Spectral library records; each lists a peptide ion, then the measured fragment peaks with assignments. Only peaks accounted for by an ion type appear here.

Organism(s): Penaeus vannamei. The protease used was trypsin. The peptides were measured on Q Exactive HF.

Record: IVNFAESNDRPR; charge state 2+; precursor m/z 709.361
175.119,69 "y1+"
185.165,100 "a2+"
213.159,60 "b2+"
272.171,69 "y2+"
327.202,66 "b3+"
411.249,27 "y3-NH3+"
428.272,78 "y3+"
603.284,38 "y10++"
652.825,25 "y11++"
653.331,28 "y11++ M+1"
744.378,21 "y6+"
856.402,26 "y7-NH3+"
927.440,26 "y8-NH3+"
Reliability: 99%

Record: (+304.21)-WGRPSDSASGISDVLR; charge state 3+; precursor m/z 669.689
112.087,11 "imm. R-NH3"
158.093,11 "y1-NH3+"
175.119,100 "y1+"
271.176,17 "y2-NH3+"
288.203,9 "y2+"
352.707,28 "b3++"
387.271,89 "y3+"
491.287,17 "b1+"
502.262,66 "b6++"
572.788,9 "b8-NH3++"
573.288,12 "b8-NH3++ M+1"
581.291,9 "b8++"
589.331,28 "y5+"
653.325,30 "b10++"
663.686,14 "precursor-H2O+++"
687.384,13 "b3-NH3+"
709.864,10 "b11++"
758.890,23 "y15++"
810.897,63 "b13++"
846.466,26 "y8+"
851.423,16 "b14-H2O++"
851.928,89 "b14-NH3++"
917.506,11 "y9+"
1004.537,44 "y10+"
1303.647,22 "y13+"
Reliability: 99%